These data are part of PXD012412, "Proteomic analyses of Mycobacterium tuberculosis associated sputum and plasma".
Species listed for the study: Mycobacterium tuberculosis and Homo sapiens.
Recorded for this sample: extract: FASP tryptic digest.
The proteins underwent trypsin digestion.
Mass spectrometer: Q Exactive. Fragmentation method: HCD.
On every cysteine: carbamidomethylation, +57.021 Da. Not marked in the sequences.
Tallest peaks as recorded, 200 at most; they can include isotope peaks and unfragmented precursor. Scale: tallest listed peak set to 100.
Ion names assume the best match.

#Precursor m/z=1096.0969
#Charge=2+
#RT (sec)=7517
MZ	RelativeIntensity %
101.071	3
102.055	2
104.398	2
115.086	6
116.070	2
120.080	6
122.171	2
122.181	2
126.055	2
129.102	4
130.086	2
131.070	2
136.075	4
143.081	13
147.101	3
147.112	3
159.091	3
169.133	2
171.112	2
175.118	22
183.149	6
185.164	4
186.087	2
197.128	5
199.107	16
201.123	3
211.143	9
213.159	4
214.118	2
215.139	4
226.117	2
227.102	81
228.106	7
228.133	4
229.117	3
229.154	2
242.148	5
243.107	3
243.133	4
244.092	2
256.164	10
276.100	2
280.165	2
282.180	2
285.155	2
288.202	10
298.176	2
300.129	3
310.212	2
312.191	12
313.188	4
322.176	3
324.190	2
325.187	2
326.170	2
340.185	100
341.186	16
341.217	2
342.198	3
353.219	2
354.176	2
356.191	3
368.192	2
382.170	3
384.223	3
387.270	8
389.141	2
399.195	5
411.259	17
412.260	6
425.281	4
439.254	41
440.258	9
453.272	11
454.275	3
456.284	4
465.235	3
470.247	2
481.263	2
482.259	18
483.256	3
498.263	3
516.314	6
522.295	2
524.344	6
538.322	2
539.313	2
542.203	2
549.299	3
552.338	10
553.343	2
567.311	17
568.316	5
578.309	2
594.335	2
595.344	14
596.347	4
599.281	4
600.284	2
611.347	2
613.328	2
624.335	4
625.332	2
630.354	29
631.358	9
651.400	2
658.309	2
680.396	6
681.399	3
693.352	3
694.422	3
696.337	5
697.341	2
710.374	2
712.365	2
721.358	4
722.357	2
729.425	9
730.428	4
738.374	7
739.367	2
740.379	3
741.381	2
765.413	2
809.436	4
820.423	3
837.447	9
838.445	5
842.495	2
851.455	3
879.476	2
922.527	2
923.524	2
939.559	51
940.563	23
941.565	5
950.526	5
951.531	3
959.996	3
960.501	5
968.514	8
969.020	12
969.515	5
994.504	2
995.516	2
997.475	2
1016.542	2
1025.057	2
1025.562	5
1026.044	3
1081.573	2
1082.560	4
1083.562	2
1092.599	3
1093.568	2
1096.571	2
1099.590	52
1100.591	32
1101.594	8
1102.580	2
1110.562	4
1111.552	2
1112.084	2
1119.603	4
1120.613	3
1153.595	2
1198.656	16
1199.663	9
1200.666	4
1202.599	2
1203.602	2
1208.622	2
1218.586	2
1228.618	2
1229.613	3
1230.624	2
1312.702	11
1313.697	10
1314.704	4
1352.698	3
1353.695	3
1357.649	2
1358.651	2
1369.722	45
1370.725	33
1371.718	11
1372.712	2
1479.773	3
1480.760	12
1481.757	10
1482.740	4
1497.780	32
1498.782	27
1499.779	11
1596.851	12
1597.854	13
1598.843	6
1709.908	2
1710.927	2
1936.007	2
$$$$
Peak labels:
175.12 y1 +R
288.20 y2 +L
387.27 y3 +V
516.31 y4 +E
630.35 y5 +N
729.43 y6 +V
939.56 y8 +PL
1099.59 y9 +C
1198.66 y10 +V
1312.70 y11 +N
1369.72 y12 +G
1497.78 y13 +Q
1596.85 y14 +V
968.51 y17++ +PEL
1025.06 y18++ +L
143.08 b1 +(carb)-V
256.16 b2 +L
353.22 b3 +P
482.26 b4 +E
595.34 b5 +L
1092.60 b10
613.33 y5-NH3
922.53 y8-NH3
1081.57 y9-H2O
1082.56 y9-NH3
1352.70 y12-NH3
1479.77 y13-H2O
1480.76 y13-NH3
960.00 y17-NH3++
1016.54 y18-NH3++
115.09 a1
183.15 internal LP-CO
185.16 internal LV-CO
186.09 internal QG
199.11 internal PE-CO
201.12 internal EV-CO
211.14 internal LP
213.16 internal LV
214.12 internal NV
215.14 internal EL-CO
227.10 internal PE
228.13 internal VQ
229.12 internal EV
243.13 internal EL
244.09 internal NE
285.16 internal VQG
300.13 internal QGN
310.21 internal PLV
322.18 internal LPE-H2O
324.19 internal ELV-H2O
340.19 internal LPE
341.22 internal LVQ
342.20 internal ELV
399.20 internal VQGN
439.25 internal PELV
453.27 internal LPEL
567.31 internal PELVQ
624.34 internal PELVQG
101.07 immonium Q
102.06 immonium E
228.11 internal PE iso1
341.19 internal LPE iso1
440.26 internal PELV iso1
454.28 internal LPEL iso1
568.32 internal PELVQ iso1
596.35 b5 iso1
631.36 y5 iso1
730.43 y6 iso1
923.52 y8-NH3 iso1
940.56 y8 iso1
941.57 y8 iso2
960.50 y17-NH3++ iso1
969.02 y17++ iso1
969.52 y17++ iso2
1025.56 y18++ iso1
1083.56 y9-NH3 iso1
1100.59 y9 iso1
1101.59 y9 iso2
1199.66 y10 iso1
1200.67 y10 iso2
1313.70 y11 iso1
1314.70 y11 iso2
1353.70 y12-NH3 iso1
1370.73 y12 iso1
1371.72 y12 iso2
1372.71 y12 iso3
1481.76 y13-NH3 iso1
1498.78 y13 iso1
1499.78 y13 iso2
1597.85 y14 iso1
Hits:
* (carb)-VLPELVQGNVCPLVNEVLR 85%
* something unlisted 15%
Molecular formula: C96H163N27O29S
Precursor mass error: -1.7 ppm
Intensity explained: 76%
Protein: BPI fold-containing family A member 1 (BPIFA1, Q9NP55)
Protein positions: 214-232
Protein's organism: Homo sapiens
Observed mass: 2190.179 Da
Stretches of unproven order: P12-L13